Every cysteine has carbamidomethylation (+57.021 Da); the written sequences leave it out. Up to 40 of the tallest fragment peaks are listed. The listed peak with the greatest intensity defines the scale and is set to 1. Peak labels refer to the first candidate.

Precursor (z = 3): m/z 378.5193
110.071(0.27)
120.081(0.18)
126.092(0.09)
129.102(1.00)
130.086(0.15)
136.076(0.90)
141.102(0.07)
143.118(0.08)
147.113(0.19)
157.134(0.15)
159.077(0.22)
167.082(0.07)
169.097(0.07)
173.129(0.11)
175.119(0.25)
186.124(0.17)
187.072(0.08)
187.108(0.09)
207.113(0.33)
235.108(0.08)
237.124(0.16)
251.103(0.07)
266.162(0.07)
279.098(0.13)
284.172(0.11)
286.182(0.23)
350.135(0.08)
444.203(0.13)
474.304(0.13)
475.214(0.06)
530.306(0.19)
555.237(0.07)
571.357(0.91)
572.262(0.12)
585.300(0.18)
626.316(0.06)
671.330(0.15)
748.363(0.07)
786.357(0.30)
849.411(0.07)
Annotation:
129.102 y1-H2O
136.076 imm(Y)
786.357 y6
110.071 imm(H)
147.113 y1
130.086 y1-NH3
671.330 y5
157.134 a2
444.203 y3
572.262 y4
284.172 y2
350.135 internal AYD
555.237 y4-NH3
266.162 y2-H2O
475.214 y7++
Putative peptide: LAYDVQCHK (0.99)
Calculated monoisotopic mass: 1132.5335 Da; Explained intensity: 48%; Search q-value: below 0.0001; Order taken from the database: L1-A2

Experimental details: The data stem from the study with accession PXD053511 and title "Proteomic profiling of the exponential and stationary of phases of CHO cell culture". Derived from Cricetulus griseus. Sample details: strain: CHO-K1GS (non-antibody producing); material: cell pellet; medium: CD FortiCHO with 4 mM L-glutamine; treatment: cycloheximide before harvest; dose: 100 µg/ml for 5 min; time: 96 h (exponential phase). Protease for the digest: trypsin. Peptides were fragmented with HCD and the spectra were recorded on Orbitrap Eclipse.